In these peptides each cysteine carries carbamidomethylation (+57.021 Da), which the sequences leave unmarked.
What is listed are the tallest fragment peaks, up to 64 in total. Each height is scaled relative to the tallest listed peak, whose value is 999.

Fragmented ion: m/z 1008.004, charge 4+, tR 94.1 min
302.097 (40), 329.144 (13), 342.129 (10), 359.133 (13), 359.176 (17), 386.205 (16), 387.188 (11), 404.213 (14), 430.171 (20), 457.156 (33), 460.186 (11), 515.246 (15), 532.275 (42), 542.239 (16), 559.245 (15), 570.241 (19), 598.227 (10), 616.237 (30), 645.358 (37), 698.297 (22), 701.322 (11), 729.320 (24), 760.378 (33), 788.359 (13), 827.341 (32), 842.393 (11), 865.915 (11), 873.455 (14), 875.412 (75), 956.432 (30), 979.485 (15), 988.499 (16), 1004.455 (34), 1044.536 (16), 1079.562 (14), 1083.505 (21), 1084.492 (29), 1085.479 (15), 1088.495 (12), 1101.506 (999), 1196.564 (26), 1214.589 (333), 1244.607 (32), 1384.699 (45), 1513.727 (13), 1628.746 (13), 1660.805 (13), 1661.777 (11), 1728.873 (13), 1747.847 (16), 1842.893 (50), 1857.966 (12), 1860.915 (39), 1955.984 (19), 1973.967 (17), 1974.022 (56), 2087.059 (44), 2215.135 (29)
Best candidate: VMQEATQSGGVRPYGVSLLIAGWDEGILPEDDIQEQK
Probability correct: 99%
Modified residues: none; Chemical formula: C176H278N46O60S; Share of listed intensity explained: 89%; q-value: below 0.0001; Protein match: Proteasome subunit alpha type (SMACR_06755, A0A8S8ZT95); Organism: Sordaria macrospora; Neutral mass: 4027.987 Da
Explained peaks: {"internal-DEG": 302.097, "internal-QEA": 329.144, "internal-PED": 342.129, "internal-GWD": 359.133, "b3": 359.176, "y3-H2O": 386.205, "y3-NH3": 387.188, "y3": 404.213, "internal-AGWD": 430.171, "internal-PEDD": 457.156, "internal-MQEA": 460.186, "y4-NH3": 515.246, "y4": 532.275, "b5": 559.245, "internal-PEDDI": 570.241, "y5": 645.358, "internal-PEDDIQ": 698.297, "y6": 760.378, "b7": 788.359, "b17-NH3(2+)": 865.915, "y7": 875.412, "y8": 1004.455, "b21(2+)": 1079.562, "y9-H2O": 1083.505, "y9-NH3": 1084.492, "b11": 1088.495, "y9": 1101.506, "y10-H2O": 1196.564, "y10": 1214.589, "b12": 1244.607, "y12": 1384.699, "y13": 1513.727, "y14": 1628.746, "b16": 1660.805, "b17": 1747.847, "b18-H2O": 1842.893, "b18": 1860.915, "b19-H2O": 1955.984, "b19": 1974.022, "b20": 2087.059, "b22": 2215.135}

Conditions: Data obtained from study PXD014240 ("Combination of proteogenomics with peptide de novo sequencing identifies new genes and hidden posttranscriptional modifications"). The sample analysed here came from Sordaria macrospora. Recorded for this sample: strain: R19027 (wild type); genotype: wild type; genome: PRJNA391581; material: mycelium; time: 7 days; medium: BMM liquid medium; method: trypsin digestion, pH 8. The peptides come from proteins digested with trypsin.